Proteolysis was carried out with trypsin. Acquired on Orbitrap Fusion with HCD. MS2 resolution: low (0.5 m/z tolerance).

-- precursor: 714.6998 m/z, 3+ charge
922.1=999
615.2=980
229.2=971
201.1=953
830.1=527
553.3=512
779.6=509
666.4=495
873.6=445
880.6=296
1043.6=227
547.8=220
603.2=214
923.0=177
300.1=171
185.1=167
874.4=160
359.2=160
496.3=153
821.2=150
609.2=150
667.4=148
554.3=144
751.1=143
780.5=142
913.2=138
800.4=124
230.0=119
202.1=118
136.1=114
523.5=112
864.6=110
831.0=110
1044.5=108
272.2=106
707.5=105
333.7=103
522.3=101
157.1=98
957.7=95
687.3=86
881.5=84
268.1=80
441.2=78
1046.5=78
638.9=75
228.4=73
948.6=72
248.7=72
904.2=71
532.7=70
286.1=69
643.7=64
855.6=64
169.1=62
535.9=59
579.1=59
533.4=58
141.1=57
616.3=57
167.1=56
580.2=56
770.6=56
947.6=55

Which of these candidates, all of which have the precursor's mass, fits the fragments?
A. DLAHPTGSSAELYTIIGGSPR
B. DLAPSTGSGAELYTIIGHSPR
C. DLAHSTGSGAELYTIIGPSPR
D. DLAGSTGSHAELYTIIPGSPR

Chosen: B (DLAPSTGSGAELYTIIGHSPR). Match counts for b and y ions: 13 for A, 23 for B, 9 for C and 8 for D.

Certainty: 0.99
Fragment annotation:
m/z 922.1: y18++
m/z 615.2: y18+++
m/z 229.2: b2
m/z 201.1: a2
m/z 830.1: y16++
m/z 553.3: y5
m/z 779.6: y15++ or y7
m/z 666.4: y6
m/z 873.6: y17++
m/z 880.6: y8
m/z 1043.6: y9
m/z 300.1: b3
m/z 359.2: y3
m/z 496.3: y4
m/z 667.4: y6 isotope
m/z 554.3: y5 isotope
m/z 751.1: y14++
m/z 913.2: y18-H2O++
m/z 136.1: imm Y
m/z 864.6: y17-H2O++
m/z 1044.5: y9 isotope
m/z 272.2: y2
m/z 707.5: y13++
m/z 333.7: y6++
m/z 522.3: y9++
m/z 157.1: y1-H2O
m/z 957.7: y19++
m/z 881.5: y8 isotope
m/z 948.6: y19-H2O++
m/z 248.7: y4++
m/z 579.1: y10++
m/z 770.6: y15-H2O++